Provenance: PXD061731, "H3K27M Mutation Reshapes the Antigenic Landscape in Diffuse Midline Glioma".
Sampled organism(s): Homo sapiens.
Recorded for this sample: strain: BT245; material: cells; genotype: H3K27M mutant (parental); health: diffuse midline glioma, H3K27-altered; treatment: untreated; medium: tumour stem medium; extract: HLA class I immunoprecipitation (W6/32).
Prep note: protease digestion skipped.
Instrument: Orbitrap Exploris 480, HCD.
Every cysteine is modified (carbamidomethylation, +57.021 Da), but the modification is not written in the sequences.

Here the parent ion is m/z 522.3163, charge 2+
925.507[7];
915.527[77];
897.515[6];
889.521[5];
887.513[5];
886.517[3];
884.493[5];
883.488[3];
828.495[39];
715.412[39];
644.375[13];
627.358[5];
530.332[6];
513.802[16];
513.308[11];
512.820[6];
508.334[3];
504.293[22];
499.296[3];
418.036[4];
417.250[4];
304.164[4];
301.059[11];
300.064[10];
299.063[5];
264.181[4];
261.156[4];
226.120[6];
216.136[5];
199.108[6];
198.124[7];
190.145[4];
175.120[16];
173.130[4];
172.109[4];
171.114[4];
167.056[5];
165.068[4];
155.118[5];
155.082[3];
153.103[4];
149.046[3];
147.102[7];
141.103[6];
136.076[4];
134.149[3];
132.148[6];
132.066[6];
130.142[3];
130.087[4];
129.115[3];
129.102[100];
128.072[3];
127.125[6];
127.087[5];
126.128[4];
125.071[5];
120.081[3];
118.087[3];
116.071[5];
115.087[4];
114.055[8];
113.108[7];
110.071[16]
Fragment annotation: 175.12 -> y1 | 304.16 -> y2 | 417.25 -> y3 | 530.33 -> y4 | 644.38 -> y5 | 715.41 -> y6 | 828.50 -> y7 | 915.53 -> y8 | 216.14 -> b2 | 897.52 -> y8-H2O | 198.12 -> b2-H2O | 199.11 -> b2-NH3 | 513.31 -> precursor-H2O++ | 513.80 -> precursor-NH3++ | 129.12 -> immonium R
Rank 1: KSIANLIER, very strong, 99%
Molecular formula: C45H82N14O14
Calculated monoisotopic mass: 1042.6135 Da
Mass error: +4.4 ppm
Explained intensity: 41%
Backbone bonds with an ion: 8 of 8
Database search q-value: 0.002
Source protein: DNA-directed RNA polymerase III subunit RPC3 (POLR3C, Q9BUI4)
Location: 441-449
Precursor neutral mass: 1042.618 Da